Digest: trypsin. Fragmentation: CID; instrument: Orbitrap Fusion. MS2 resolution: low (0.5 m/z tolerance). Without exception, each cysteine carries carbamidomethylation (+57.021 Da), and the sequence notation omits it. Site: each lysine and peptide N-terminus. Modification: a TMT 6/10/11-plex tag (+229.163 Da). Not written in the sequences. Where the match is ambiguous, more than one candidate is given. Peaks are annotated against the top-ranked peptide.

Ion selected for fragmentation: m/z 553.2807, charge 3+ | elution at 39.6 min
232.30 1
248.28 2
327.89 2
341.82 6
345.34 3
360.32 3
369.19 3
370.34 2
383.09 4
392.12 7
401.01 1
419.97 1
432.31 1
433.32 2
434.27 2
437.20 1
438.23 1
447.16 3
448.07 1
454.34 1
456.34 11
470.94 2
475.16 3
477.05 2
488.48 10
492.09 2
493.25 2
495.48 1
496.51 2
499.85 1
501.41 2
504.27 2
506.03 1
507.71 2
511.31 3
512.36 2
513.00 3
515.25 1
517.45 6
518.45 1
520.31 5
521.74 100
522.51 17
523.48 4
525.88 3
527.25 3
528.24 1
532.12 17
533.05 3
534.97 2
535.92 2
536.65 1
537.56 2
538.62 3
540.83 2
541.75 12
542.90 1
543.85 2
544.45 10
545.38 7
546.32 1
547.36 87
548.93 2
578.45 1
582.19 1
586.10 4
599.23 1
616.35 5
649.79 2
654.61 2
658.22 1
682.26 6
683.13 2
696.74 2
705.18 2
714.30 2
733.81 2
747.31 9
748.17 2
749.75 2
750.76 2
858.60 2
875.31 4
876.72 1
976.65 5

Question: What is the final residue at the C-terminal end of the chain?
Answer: It is arginine (R).

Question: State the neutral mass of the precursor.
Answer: 1656.820 Da, which is the difference m/z − 1.00728 multiplied by 3.

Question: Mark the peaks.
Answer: 360.32 = y3 | 488.48 = y4 | 616.35 = y5 | 747.31 = y6 | 875.31 = y7 | 976.65 = y8 | 345.34 = b1 | 682.26 = b4 | 341.82 = b4++ | 456.34 = b6++ | 521.74 = b7++ | 586.10 = b8++ | 527.25 = b3-H2O | 517.45 = a3 | 547.36 = precursor-H2O+++ | 528.24 = b3-H2O iso1 | 683.13 = b4 iso1 | 748.17 = y6 iso1

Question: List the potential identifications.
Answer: DSLHTQMQQQGR
Certainty: almost certain

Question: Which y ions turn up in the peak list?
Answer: y3, y4, y5, y6, y7 and y8.